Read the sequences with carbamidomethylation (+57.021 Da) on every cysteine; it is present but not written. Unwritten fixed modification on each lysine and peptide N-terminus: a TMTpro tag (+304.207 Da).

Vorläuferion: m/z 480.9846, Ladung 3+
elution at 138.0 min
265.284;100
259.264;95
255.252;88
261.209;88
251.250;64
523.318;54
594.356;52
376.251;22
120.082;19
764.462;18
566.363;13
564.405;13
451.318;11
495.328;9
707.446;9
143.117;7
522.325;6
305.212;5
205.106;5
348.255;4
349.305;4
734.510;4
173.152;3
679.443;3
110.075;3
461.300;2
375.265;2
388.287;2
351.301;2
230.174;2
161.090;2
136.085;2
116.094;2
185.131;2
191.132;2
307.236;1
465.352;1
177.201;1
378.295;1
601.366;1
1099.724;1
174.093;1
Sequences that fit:
#1 AFALGILK (very high)
Modifications: only the fixed ones
Formula: C57[13C]14H119N11[15N]4O15
Calculated monoisotopic mass: 1439.9361 Da
Share of listed intensity explained: 33%
Bonds covered: 7 of 7
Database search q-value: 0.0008
Precursor neutral mass: 1439.932 Da
Ion assignments:
immonium F 120.082
cleaved tag 305.212
a1 348.255
b1 376.251
y1 451.318
a2 495.328
b2 523.318
y2 564.405
a3 566.363
b3 594.356
a4 679.443
b4 707.446
y4 734.510
b5 764.462

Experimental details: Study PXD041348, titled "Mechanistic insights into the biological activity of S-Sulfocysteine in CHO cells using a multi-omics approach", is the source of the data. Origin (species): Cricetulus griseus. Sample details: run type: fraction series; strain: CHO-K1 GS; material: cells; extract: tryptic peptides, high pH reversed-phase fraction; fraction: fraction 4. Proteolysis: trypsin. Spectrometer: timsTOF Pro.